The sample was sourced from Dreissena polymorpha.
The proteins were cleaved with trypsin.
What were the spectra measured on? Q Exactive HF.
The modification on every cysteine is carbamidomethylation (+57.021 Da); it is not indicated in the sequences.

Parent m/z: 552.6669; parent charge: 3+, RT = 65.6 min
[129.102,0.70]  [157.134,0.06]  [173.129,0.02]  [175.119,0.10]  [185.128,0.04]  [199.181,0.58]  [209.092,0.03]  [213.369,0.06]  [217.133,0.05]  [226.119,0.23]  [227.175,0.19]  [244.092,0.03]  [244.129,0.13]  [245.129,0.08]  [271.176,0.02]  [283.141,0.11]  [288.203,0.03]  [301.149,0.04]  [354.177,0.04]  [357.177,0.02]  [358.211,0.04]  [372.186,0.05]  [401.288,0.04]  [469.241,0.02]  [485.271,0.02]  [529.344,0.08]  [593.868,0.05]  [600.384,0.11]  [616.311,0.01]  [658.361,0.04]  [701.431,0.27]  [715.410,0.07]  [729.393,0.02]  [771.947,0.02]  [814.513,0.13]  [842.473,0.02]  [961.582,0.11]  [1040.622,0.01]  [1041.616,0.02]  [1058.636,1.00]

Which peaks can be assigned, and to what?
175.119: y1+; 288.203: y2+; 401.288: y3+; 529.344: y4+; 600.384: y5+; 701.431: y6+; 814.513: y7+; 961.582: y8+; 1058.636: y9+; 593.868: y10++; 715.410: y13++; 771.947: y14++; 227.175: b2+; 842.473: b8+; 271.176: y2-NH3+; 1040.622: y9-H2O+; 1041.616: y9-NH3+; 199.181: a2+; 157.134: internal-LA-CO; 185.128: internal-LA; 217.133: internal-PF-CO; 244.092: internal-AGD; 244.129: internal-DK; 245.129: internal-PF; 301.149: internal-GDK; 357.177: internal-LAGD; 358.211: internal-PFI; 372.186: internal-AGDK

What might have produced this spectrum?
{"ILAGDKPFITAQILR": "secure, 99%"}